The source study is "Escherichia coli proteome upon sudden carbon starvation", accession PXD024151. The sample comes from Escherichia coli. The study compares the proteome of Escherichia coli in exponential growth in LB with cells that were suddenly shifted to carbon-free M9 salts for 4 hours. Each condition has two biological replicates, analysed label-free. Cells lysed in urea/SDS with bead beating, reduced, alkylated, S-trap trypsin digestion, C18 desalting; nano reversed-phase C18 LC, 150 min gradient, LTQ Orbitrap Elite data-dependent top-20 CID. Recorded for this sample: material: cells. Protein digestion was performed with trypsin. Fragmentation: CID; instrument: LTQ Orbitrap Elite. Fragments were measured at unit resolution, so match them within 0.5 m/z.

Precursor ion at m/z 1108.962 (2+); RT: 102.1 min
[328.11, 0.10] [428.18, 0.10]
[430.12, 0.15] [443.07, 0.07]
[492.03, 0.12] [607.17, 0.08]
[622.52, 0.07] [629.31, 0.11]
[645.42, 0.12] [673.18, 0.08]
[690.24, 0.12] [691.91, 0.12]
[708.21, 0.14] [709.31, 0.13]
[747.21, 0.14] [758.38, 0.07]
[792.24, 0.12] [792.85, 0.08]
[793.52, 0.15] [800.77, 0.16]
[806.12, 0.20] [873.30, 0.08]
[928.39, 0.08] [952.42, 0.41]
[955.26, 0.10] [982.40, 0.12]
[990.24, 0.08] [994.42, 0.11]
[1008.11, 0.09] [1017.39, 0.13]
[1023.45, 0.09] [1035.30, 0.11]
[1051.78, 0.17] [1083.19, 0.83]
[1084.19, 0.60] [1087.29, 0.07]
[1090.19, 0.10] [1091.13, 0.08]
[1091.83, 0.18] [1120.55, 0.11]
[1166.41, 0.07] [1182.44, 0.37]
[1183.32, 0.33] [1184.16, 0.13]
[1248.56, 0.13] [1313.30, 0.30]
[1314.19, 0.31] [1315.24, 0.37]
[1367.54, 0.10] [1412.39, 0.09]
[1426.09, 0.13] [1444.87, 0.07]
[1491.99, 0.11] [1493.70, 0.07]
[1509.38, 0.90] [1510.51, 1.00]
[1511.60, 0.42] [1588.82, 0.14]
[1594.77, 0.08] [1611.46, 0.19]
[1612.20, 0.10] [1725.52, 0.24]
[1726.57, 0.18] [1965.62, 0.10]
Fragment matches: 328.11: b3-NH3, 492.03: b4 or y5, 607.17: b5, 629.31: y6, 690.24: b6-H2O, 708.21: b6, 792.24: y7, 806.12: y14^2+, 952.42: y8, 994.42: y17^2+, 1017.39: b9-H2O, 1035.30: b9, 1051.78: y18^2+, 1083.19: y9, 1084.19: y9 iso1, 1182.44: y10, 1183.32: y10 iso1, 1313.30: y11, 1412.39: y12, 1509.38: y13, 1510.51: y13 iso1, 1725.52: y15 or b14, 1965.62: b17-H2O
Top hit: DNDFDTPVMVMC(+57.02)YHGNSSK
Est. probability: 0.99
Next best: n/a
PTMs: carbamidomethylation on C12
Elemental formula: C92H137N25O33S3
Explained intensity: 56%
Cleavages seen: 11 of 18
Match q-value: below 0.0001
Taxon: Escherichia coli
Observed mass: 2215.909 Da
Order not fixed by the main ion series: D3-D5, H14-K19